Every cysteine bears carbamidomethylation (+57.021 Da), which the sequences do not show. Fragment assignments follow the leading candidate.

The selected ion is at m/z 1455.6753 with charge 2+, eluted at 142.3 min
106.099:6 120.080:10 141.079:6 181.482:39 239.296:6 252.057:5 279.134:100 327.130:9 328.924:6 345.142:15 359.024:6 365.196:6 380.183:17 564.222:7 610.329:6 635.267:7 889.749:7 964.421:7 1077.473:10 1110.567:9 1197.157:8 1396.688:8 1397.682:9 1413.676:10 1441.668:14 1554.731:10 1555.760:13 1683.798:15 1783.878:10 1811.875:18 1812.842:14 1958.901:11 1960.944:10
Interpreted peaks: imm F = 120.080, y2 = 279.134, int TNE-H2O = 327.130, int TNE = 345.142, y3 = 380.183, b5 = 564.222, b6 = 635.267, b10 = 1077.473, a13 = 1413.676, b13 = 1441.668, b14 = 1554.731, b15 = 1683.798, b16 = 1811.875, b17 = 1958.901
Match: ASFEEASNQLINHIEQFLDTNETPY (prob. 90%)
Modifications: none
Precursor mass error: +0.2 ppm
Intensity explained: 58%
Cleavages seen: 10 of 24
Source protein: X-ray repair cross-complementing protein 5 (XRCC5, P13010)
Organism: Homo sapiens
Peptide ends: one end was not made by the enzyme
Stretches of unproven order: A1-E5, S7-L10, I11-H13, L18-E22, P24-Y25

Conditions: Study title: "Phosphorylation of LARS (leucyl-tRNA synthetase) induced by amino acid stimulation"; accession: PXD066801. The sample analysed here came from Homo sapiens. The study asks which post-translational modifications leucyl-tRNA synthetase (LARS) acquires when cells are stimulated with amino acids, linked to its lysosomal, mTORC1-activating role. FLAG-tagged LARS expressed in HEK293T cells was affinity-purified after 24 h amino acid starvation or after 1 h amino acid restimulation, and the LARS gel band was analysed for phosphorylation. Protein digestion was performed with trypsin. Run on Orbitrap Eclipse.